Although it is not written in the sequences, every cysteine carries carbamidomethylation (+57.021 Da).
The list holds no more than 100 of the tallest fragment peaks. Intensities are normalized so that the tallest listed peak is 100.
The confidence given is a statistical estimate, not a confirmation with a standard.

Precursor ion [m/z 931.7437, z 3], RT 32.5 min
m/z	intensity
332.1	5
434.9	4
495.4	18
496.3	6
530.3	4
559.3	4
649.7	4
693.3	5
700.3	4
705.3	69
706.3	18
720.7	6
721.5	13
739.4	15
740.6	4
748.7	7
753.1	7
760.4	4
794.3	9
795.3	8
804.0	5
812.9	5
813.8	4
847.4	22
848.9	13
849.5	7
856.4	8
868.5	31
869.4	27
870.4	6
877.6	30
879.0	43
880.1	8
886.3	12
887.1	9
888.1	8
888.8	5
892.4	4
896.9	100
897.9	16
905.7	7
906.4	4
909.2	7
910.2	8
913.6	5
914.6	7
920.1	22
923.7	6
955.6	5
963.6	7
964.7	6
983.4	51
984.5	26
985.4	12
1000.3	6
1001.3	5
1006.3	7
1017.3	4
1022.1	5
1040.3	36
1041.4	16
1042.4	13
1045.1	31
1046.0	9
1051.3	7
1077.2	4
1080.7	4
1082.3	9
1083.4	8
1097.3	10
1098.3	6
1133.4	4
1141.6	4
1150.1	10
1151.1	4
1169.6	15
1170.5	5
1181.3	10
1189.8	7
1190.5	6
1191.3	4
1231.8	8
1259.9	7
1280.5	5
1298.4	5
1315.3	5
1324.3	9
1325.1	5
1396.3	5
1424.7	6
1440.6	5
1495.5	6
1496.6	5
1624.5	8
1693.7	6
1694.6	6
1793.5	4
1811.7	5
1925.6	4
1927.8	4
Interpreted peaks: 332.1 y(3), 495.4 y(4), 496.3 y(4) iso1, 693.3 b(6), 705.3 y(6), 706.3 y(6) iso1, 739.4 b(14)-18^2, 794.3 b(7), 812.9 b(15)^2, 847.4 b(16)-18^2, 848.9 y(15)^2, 856.4 b(16)^2, 868.5 y(7), 877.6 y(16)^2, 896.9 b(17)-18^2, 909.2 b(8), 983.4 y(8), 984.5 y(8) iso1, 1040.3 b(9), 1041.4 b(9) iso1, 1045.1 b(19)^2, 1082.3 y(9), 1097.3 b(10), 1098.3 b(10) iso1, 1150.1 b(21)^2, 1169.6 y(10), 1170.5 y(10) iso1, 1181.3 y(21)-18^2, 1231.8 b(22)^2, 1324.3 b(24)^2, 1424.7 b(13), 1495.5 b(14), 1496.6 b(14) iso1, 1624.5 b(15)
Best hit: EEGVDYTDMGPETAESVDYPIYGQK
Assignment confidence: 99%
Modifications: none
Precursor mass error: +2.9 ppm
Matched intensity: 57%
Backbone bonds with an ion: 15 of 24
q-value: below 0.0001
From protein: Ribose 5-phosphate isomerase B (B2M23_05950, A0AAC9W2G5)
Location: 24-48
Residues the ladder does not order: E1-Y6, P11-T13, P20-I21, G23-Q24

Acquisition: The sample was prepared from Eubacterium limosum. Proteome of Eubacterium limosum grown on gamma-butyrobetaine to identify enzymes for its demethylation. Four biological replicate cultures were analyzed; comparison to lactate-grown cells comes from earlier datasets. enzyme=trypsin. Acquired on Orbitrap Fusion. Expect fragment mass errors of up to 0.5 m/z.